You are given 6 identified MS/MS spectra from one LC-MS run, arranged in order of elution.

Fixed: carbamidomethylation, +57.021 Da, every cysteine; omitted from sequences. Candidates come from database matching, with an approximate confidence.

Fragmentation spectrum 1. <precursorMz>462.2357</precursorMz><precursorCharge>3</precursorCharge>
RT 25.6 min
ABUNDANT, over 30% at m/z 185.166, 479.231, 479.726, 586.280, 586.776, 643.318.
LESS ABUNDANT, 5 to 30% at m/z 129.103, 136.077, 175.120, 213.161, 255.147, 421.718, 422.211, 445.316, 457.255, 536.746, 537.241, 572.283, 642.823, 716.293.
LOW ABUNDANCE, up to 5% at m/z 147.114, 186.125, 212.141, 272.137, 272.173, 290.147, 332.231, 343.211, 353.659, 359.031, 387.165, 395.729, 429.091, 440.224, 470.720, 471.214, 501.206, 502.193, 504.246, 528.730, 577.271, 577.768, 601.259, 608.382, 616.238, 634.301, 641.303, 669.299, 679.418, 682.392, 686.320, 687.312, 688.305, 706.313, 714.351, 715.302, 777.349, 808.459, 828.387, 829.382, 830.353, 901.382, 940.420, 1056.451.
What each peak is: 175.120 [y1 +R], 272.173 [y2 +P], 343.211 [y3 +A], 457.255 [y4 +N], 572.283 [y5 +D], 687.312 [y6 +N(+0.98)], 422.211 [y7(2+) +R], 479.726 [y8(2+) +D], 537.241 [y9(2+) +D], 586.776 [y10(2+) +V], 643.318 [y11(2+) +L], 213.161 [b2 +VL], 255.147 [y2-NH3], 440.224 [y4-NH3], 669.299 [y6-H2O], 940.420 [y8-H2O], 470.720 [y8-H2O(2+)], 471.214 [y8-NH3(2+)], 1056.451 [y9-NH3], 528.730 [y9-NH3(2+)], 577.768 [y10-H2O(2+)], 634.301 [y11-H2O(2+)], 185.166 [a2], 272.137 [internal DR], 387.165 [internal DDR], 501.206 [internal RN(+0.98)DN], 502.193 [internal DDRN(+0.98)]
Top hit: VLVDDRN(+0.98)DNAPR
Confidence: very high
Modified residues: deamidation on N7
Order taken from the database: none

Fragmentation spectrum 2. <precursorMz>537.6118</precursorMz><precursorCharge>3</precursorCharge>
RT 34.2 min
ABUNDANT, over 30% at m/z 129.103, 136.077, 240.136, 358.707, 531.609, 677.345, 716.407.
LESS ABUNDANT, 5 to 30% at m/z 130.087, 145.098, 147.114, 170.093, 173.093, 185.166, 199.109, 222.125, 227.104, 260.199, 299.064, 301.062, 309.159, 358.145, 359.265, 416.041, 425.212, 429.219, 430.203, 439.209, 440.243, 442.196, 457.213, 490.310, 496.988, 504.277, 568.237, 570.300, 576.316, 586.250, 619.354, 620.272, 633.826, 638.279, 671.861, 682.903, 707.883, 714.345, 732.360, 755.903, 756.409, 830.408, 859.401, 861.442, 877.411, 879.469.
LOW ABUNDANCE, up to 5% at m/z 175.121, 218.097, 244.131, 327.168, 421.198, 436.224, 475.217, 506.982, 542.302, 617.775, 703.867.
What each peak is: 147.114 [y1 +K], 260.199 [y2 +L], 359.265 [y3 +V], 490.310 [y4 +M], 619.354 [y5 +E], 716.407 [y6 +P], 358.707 [y6(2+)], 879.469 [y7 +Y], 440.243 [y7(2+)], 576.316 [y10(2+) +GSK], 633.826 [y11(2+) +D], 677.345 [y12(2+) +S], 173.093 [b3(2+) +EKS], 732.360 [b7], 129.103 [y1-H2O], 130.087 [y1-NH3], 240.136 [b2-H2O], 327.168 [b3-H2O], 442.196 [b4-H2O], 586.250 [b6-H2O], 714.345 [b7-H2O], 877.411 [b8-H2O], 439.209 [b8-H2O(2+)], 617.775 [b11-H2O(2+)], 531.609 [precursor-H2O(3+)], 199.109 [internal PE-CO], 227.104 [internal PE], 358.145 [internal PEM], 436.224 [internal GSKY], 457.213 [internal PEMV], 570.300 [internal PEMVL], 136.077 [imm(Y)]
Top hit: EKSDGSKYPEMVLK
Confidence: very high
Modified residues: none
Order taken from the database: E1-K2, G5-K7

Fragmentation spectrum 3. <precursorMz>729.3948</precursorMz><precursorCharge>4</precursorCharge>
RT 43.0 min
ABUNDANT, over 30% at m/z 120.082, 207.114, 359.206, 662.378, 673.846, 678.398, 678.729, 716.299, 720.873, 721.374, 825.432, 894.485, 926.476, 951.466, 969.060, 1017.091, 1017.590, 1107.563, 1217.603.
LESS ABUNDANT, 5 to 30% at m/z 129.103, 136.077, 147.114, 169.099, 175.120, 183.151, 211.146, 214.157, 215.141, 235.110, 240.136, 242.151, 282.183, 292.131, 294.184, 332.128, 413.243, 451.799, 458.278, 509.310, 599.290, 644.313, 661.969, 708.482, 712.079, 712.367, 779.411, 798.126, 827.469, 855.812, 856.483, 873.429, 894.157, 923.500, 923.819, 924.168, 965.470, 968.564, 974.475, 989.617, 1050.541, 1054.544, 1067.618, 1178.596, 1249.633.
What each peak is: 175.120 [y1 +R], 708.482 [y6], 451.799 [y8(2+) +PP], 989.617 [y9 +S], 968.564 [y18(2+)], 1017.091 [y19(2+) +P], 678.398 [y19(3+)], 1067.618 [y20(2+) +T], 712.079 [y20(3+)], 855.812 [y25(3+)], 894.157 [y26(3+) +D], 235.110 [b2 +FS], 332.128 [b3-H2O], 207.114 [a2], 120.082 [imm(F)], 678.729 [y19(3+)+i], 894.485 [y26(3+)+i], 969.060 [y18(2+)+i], 1017.590 [y19(2+)+i]
Top hit: FSDSSGSLTPPGHRPPHPASPPPLLLPR
Confidence: high
Modified residues: none
Order taken from the database: F1-S2, S4-L8, P11-A19, P23-P27

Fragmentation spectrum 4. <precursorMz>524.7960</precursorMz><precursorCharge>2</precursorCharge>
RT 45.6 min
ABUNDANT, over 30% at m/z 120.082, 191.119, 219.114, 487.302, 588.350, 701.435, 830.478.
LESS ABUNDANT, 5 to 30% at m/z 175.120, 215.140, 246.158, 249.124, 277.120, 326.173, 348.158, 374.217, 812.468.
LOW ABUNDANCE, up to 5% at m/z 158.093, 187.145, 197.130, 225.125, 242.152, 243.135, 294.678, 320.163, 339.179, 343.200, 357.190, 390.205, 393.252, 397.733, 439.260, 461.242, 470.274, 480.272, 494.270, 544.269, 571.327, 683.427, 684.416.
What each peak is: 175.120 [y1 +R], 246.158 [y2 +A], 374.217 [y3 +Q], 487.302 [y4 +L], 588.350 [y5 +T], 294.678 [y5(2+)], 701.435 [y6 +L], 830.478 [y7 +E], 219.114 [b2 +AF], 348.158 [b3 +E], 461.242 [b4 +L], 158.093 [y1-NH3], 357.190 [y3-NH3], 470.274 [y4-NH3], 571.327 [y5-NH3], 683.427 [y6-H2O], 812.468 [y7-H2O], 480.272 [y8-H2O(2+)], 191.119 [a2], 320.163 [a3], 187.145 [internal LT-CO], 197.130 [internal LT-H2O], 215.140 [internal LT], 225.125 [internal EL-H2O], 242.152 [internal LQ], 243.135 [internal EL], 249.124 [internal FE-CO], 277.120 [internal FE], 343.200 [internal TLQ], 390.205 [internal FEL], 120.082 [imm(F)]
Top hit: AFELTLQAR
Confidence: very high
Modified residues: none
Order taken from the database: A1-F2

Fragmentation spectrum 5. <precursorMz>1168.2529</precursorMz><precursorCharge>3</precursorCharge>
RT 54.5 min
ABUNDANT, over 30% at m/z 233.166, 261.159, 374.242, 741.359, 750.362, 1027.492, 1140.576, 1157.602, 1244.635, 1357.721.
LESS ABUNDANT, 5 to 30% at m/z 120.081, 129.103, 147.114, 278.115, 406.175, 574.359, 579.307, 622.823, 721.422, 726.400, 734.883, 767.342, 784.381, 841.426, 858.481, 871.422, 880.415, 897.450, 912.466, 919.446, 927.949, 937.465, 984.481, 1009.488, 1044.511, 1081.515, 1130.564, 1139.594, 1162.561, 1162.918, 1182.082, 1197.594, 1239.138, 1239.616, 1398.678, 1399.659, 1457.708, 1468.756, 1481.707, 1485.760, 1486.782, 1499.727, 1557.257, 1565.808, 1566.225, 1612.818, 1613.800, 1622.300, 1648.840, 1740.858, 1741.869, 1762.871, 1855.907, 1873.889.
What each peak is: 147.114 [y1 +K], 574.359 [y5], 721.422 [y6 +F], 858.481 [y7 +H], 1157.602 [y10 +PSD], 579.307 [y10(2+)], 1244.635 [y11 +S], 622.823 [y11(2+)], 1357.721 [y12 +L], 1485.760 [y13 +Q], 1648.840 [y14 +Y], 1762.871 [y15 +N], 1182.082 [y21(2+)], 1457.708 [y26(2+)], 261.159 [b2 +FI], 374.242 [b3 +L], 726.400 [b7], 841.426 [b8 +D], 912.466 [b9 +A], 1027.492 [b10 +D], 1140.576 [b11 +I], 1197.594 [b12 +G], 1398.678 [b14 +SN], 1499.727 [b15 +T], 750.362 [b15(2+)], 1612.818 [b16 +L], 1740.858 [b17 +Q], 927.949 [b18(2+) +N], 1009.488 [b19(2+) +Y], 129.103 [y1-H2O], 1139.594 [y10-H2O], 1468.756 [y13-NH3], 734.883 [y13-NH3(2+)], 1873.889 [y16-NH3], 937.465 [y16-NH3(2+)], 1044.511 [y18-NH3(2+)], 1481.707 [b15-H2O], 741.359 [b15-H2O(2+)], 919.446 [b18-NH3(2+)], 233.166 [a2], 1162.561 [precursor-NH3(3+)], 278.115 [internal NY], 406.175 [internal QNY], 120.081 [imm(F)], 1741.869 [b17+i]
Top hit: FILGSAHDADIGSNTLQNYQLSPSDHFSLINK
Confidence: very high
Modified residues: none
Order taken from the database: F1-I2, G4-A6, S13-N14, P23-D25, S28-N31

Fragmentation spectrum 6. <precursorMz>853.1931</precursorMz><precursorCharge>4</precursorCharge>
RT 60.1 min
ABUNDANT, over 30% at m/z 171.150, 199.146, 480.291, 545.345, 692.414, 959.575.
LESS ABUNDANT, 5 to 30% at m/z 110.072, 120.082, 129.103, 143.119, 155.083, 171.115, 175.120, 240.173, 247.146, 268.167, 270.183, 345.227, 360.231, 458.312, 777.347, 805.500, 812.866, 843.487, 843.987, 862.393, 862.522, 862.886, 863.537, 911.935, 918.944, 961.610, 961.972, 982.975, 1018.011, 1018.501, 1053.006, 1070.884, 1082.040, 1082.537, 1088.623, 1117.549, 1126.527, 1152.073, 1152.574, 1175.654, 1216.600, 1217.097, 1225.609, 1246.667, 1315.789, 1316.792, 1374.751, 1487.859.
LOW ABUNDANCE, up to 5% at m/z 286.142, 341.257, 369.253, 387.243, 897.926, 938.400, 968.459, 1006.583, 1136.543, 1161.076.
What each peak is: 175.120 [y1 +R], 345.227 [y3 +GL], 458.312 [y4 +L], 545.345 [y5 +S], 692.414 [y6 +F], 805.500 [y7 +L], 862.522 [y8 +G], 959.575 [y9 +P], 480.291 [y9(2+)], 1088.623 [y10 +E], 1175.654 [y11 +S], 1374.751 [y13 +QA], 1070.884 [y30(3+)], 199.146 [b2 +VV], 270.183 [b3 +A], 369.253 [b4 +V], 1136.543 [b12], 911.935 [b17(2+)], 1018.011 [b19(2+) +VL], 1082.040 [b20(2+) +Q], 1161.076 [b22(2+) +AS], 1225.609 [b23(2+) +E], 1152.073 [b22-H2O(2+)], 1152.574 [b22-NH3(2+)], 1216.600 [b23-H2O(2+)], 1217.097 [b23-NH3(2+)], 171.150 [a2], 341.257 [a4], 143.119 [internal VA-CO], 155.083 [internal PG], 171.115 [internal VA], 268.167 [internal PGL], 286.142 [internal AVD], 110.072 [imm(H)], 120.082 [imm(F)], 1082.537 [b20(2+)+i]
Top hit: VVAVDADSGHNAWLSYHVLQASEPGLFSLGLR selected as M+1
Confidence: high
Modified residues: none
Order taken from the database: D5-A12, W13-H17, V18-L19, G30-L31

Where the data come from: Species of origin: Homo sapiens. Cleaved with trypsin. Fragment ions were generated by HCD.